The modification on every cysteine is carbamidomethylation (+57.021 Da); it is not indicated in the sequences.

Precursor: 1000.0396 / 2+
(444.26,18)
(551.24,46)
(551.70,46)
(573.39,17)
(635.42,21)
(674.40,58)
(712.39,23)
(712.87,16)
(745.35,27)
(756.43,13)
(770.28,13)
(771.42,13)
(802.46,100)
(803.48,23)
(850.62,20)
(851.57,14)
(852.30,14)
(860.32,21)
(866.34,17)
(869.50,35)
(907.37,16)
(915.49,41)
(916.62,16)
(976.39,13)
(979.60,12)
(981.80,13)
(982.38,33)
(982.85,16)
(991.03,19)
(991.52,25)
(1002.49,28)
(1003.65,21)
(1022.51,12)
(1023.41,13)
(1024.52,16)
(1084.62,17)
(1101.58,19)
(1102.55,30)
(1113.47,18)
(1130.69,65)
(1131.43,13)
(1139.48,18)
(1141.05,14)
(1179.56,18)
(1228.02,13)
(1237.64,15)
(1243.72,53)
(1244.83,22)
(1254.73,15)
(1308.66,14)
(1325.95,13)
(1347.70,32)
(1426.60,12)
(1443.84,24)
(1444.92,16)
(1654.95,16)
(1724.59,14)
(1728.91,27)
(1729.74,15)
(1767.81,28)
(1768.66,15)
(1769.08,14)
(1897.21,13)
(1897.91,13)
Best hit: VAEQQSLLQSLGATEVIGR (near certain, 99%)
Formula: C85H147N25O30
Calculated mass: 1998.0746 Da
Explained intensity: 50%
Cleavages seen: 12 of 18
Source protein: Enoyl reductase (ER) domain-containing protein (AB1Y20_015455, A0AB34JYF5)
Protein's organism: Prymnesium parvum
Precursor neutral mass: 1998.065 Da
Fragment ions: 444.26: y4, 573.39: y5, 674.40: y6, 745.35: y7, 756.43: b7, 802.46: y8, 803.48: y8 iso1, 850.62: y16²⁺, 869.50: b8, 915.49: y9, 916.62: y9 iso1, 979.60: b9-H2O, 991.03: precursor-H2O²⁺, 1002.49: y10, 1003.65: y10 iso1, 1084.62: b10, 1130.69: y11, 1179.56: b11-H2O, 1237.64: b12-NH3, 1243.72: y12, 1244.83: y12 iso1, 1254.73: b12, 1308.66: b13-NH3, 1443.84: y14, 1444.92: y14 iso1, 1654.95: b16

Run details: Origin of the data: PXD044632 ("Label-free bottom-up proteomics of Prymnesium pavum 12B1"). The sample comes from Prymnesium parvum. The protease here was trypsin. Mass spectrometer Orbitrap Fusion, fragmentation CID. Fragment masses are of low resolution, good to about 0.5 m/z.